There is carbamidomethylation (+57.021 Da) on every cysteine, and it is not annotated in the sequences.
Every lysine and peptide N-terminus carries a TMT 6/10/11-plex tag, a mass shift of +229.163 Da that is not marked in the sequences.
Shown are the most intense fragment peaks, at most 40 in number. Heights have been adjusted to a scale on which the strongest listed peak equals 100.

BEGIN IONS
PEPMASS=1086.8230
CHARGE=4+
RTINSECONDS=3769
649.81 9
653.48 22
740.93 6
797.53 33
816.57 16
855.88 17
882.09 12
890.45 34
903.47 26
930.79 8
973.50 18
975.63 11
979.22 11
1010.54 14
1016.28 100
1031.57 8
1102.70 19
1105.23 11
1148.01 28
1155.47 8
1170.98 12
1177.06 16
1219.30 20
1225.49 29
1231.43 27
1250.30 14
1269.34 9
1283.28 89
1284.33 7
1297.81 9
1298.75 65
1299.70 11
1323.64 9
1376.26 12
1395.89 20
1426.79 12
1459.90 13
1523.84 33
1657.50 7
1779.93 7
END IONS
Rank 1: RPLEQQQPHHIPTSAPVYQQPQQQPVAQSYGGYK
Chance of being right: 99%
Lower-ranked matches: nothing close
PTMs: only the fixed ones | Chemical formula: C189[13C]8H301N53[15N]2O56 | Calculated mass: 4343.2605 Da | Share of listed intensity explained: 79% | Protein match: LIM and SH3 domain protein 1 (LASP1, Q14847) | Location: 154-187 | Taxon: Homo sapiens | Order not shown by the fragments: R1-H10, P12-A15, P16-Y18, P21-Q22, P25-V26, G31-K34
Interpreted peaks:
y4	653.48
y5 +Y	816.57
y6 +S	903.47
y7 +Q	1031.57
y8 +A	1102.70
y10 +PV	1298.75
y11 +Q	1426.79
y14 +PQQ	1779.93
y14(2+)	890.45
y23(2+)	1376.26
b10(2+)	740.93
b11(2+) +I	797.53
b15(2+)	975.63
b18(2+) +PVY	1155.47
b19(2+) +Q	1219.30
b20(2+) +Q	1283.28
b20(3+)	855.88
b22(2+) +PQ	1395.89
b23(2+) +Q	1459.90
b24(2+) +Q	1523.84
b24(3+)	1016.28
b27(2+) +PVA	1657.50
b28(3+) +Q	1148.01
b29(3+) +S	1177.06
b30(3+) +Y	1231.43
y10 iso1	1299.70

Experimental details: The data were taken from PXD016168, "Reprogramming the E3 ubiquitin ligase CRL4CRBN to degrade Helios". Sample organism: Homo sapiens. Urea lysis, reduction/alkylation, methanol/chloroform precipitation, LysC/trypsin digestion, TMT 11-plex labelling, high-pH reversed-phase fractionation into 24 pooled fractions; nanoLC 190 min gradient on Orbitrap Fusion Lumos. The digest was prepared with trypsin. Fragmentation: CID; instrument: Orbitrap Fusion Lumos. Low-resolution MS/MS; allow 0.5 m/z on fragment masses.